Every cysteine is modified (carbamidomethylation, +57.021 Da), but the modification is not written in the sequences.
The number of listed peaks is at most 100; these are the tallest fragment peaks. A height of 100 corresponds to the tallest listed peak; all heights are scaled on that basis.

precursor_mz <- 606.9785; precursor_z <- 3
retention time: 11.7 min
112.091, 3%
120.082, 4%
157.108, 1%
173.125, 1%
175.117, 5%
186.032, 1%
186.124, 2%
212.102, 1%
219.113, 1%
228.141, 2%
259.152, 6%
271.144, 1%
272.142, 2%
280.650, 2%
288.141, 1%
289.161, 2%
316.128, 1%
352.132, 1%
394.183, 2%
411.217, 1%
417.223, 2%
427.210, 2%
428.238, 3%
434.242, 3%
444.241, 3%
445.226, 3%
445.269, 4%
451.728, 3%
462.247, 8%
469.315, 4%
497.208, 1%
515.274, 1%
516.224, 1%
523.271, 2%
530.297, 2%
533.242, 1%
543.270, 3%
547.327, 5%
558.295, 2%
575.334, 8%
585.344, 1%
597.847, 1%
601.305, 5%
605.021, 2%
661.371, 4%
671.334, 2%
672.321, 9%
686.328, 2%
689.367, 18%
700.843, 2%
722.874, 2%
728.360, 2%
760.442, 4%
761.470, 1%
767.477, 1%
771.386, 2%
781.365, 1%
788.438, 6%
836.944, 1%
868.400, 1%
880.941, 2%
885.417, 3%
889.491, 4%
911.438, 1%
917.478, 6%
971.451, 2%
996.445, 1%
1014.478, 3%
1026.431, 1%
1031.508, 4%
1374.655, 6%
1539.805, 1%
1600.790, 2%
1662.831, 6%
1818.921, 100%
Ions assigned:
* 175.117 = y_1
* 445.269 = y_3
* 280.650 = y_4++
* 451.728 = y_7++
* 722.874 = y_12++
* 1662.831 = y_14
* 462.247 = b_4
* 575.334 = b_5
* 689.367 = b_6
* 788.438 = b_7
* 917.478 = b_8
* 1031.508 = b_9
* 1374.655 = b_12
* 157.108 = y_1-H2O
* 428.238 = y_3-NH3
* 543.270 = y_4-NH3
* 671.334 = y_5-H2O
* 771.386 = y_6-NH3
* 885.417 = y_7-NH3
* 1014.478 = y_8-NH3
* 444.241 = b_4-H2O
* 445.226 = b_4-NH3
* 558.295 = b_5-NH3
* 889.491 = a_8
* 601.305 = parent-NH3+++
* 1818.921 = parent
* 120.082 = immonium F
Call: RFASINVENVEDNRR [99%]
PTMs: none
Molecular formula: C75H123N27O26
Precursor mass error: +0.2 ppm
Matched intensity: 68%
Cleavages seen: 11 of 14
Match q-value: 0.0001

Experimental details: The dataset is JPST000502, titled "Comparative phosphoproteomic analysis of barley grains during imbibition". Sample details: organism: Hordeum vulgare; strain: Golden Promise; material: embryo; extract: phosphopeptide enrichment (HAMMOC, titania). Cleavage enzyme: trypsin. MS instrument: TripleTOF 5600.